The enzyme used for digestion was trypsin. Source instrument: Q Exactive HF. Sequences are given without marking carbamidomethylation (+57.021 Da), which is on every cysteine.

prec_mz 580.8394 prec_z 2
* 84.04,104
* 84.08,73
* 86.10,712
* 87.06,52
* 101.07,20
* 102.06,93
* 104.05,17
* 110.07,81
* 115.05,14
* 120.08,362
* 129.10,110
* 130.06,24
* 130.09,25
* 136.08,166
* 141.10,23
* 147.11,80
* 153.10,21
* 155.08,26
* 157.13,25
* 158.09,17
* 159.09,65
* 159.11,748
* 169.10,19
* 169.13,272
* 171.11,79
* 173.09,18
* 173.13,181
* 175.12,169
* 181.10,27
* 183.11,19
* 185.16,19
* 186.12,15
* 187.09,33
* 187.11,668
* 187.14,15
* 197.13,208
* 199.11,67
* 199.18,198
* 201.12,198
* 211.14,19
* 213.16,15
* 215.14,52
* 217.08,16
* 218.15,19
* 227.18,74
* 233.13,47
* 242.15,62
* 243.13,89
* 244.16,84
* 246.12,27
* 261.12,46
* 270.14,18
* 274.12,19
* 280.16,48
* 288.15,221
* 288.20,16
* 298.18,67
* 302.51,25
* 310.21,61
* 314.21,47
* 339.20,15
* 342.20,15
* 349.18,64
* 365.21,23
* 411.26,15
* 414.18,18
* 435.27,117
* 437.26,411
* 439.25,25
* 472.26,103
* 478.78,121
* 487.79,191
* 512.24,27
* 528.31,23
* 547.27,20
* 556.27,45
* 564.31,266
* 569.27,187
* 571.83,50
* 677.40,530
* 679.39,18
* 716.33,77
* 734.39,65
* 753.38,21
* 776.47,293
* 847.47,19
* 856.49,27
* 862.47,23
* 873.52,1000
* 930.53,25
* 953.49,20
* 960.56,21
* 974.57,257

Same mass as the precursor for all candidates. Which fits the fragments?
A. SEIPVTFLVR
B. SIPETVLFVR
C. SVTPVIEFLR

Answer: C
b and y ions matched: 2 for A, 4 for B and 13 for C.

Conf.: 0.99
Ion assignments:
175.12 y1 +R
288.20 y2 +L
435.27 y3 +F
564.31 y4 +E
677.40 y5 +I
339.20 y5++
776.47 y6 +V
873.52 y7 +P
437.26 y7++
974.57 y8 +T
487.79 y8++
187.11 b2 +SV
288.15 b3 +T
158.09 y1-NH3
856.49 y7-NH3
478.78 y8-H2O++
528.31 y9-H2O++
169.10 b2-H2O
270.14 b3-H2O
159.11 a2
571.83 prec-H2O++
169.13 internal-PV-CO
171.11 internal-TP-CO
181.10 internal-TP-H2O
185.16 internal-VI-CO
197.13 internal-PV
199.11 internal-TP
213.16 internal-VI
215.14 internal-IE-CO
243.13 internal-IE
280.16 internal-VTP-H2O
298.18 internal-VTP
310.21 internal-PVI
342.20 internal-VIE
411.26 internal-TPVI
439.25 internal-PVIE
84.04 imm. E-H2O
86.10 imm. L/I
102.06 imm. E
120.08 imm. F
Probably co-isolated: SIIIYVPMPK, 2+, precursor 580.84. Ions: y1 147.11, b2 201.12, y2 244.16, b3 314.21, y4 472.26, y6 734.39, y7 847.47, y8 960.56